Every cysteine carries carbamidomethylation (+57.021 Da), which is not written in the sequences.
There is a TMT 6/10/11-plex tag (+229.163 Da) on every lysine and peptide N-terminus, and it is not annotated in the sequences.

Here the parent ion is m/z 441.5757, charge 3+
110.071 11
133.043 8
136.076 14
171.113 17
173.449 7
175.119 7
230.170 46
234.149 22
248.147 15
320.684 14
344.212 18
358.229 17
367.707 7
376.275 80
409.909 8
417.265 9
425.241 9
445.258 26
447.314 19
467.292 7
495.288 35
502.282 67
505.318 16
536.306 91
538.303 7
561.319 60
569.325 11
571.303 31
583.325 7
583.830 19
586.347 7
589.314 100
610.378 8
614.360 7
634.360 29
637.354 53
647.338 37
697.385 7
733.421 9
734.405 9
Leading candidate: NTGSPTCK - very high
Molecular formula: C49[13C]8H97N13[15N]2O18S
Precursor error: -1.0 ppm
Matched intensity: 62%
Cleavages seen: 7 of 7
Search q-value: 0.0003
Species: Arabidopsis thaliana
Order not fixed by the main ion series: none
Explained peaks:
* 589.314 = b4
* 536.306 = y2
* 376.275 = y1
* 502.282 = b3
* 561.319 = a4
* 637.354 = y3
* 230.170 = cleaved tag
* 571.303 = b4-H2O
* 445.258 = b2
* 344.212 = b1
* 734.405 = y4
* 417.265 = a2
* 133.043 = immonium C(cam)
* 367.707 = y4(2+)

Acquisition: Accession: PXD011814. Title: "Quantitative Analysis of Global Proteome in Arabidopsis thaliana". The sample was taken from Arabidopsis thaliana. Conditions of this sample: material: seedling. Peptides were generated by digestion with trypsin. Fragment spectra were generated by HCD and measured on Q Exactive.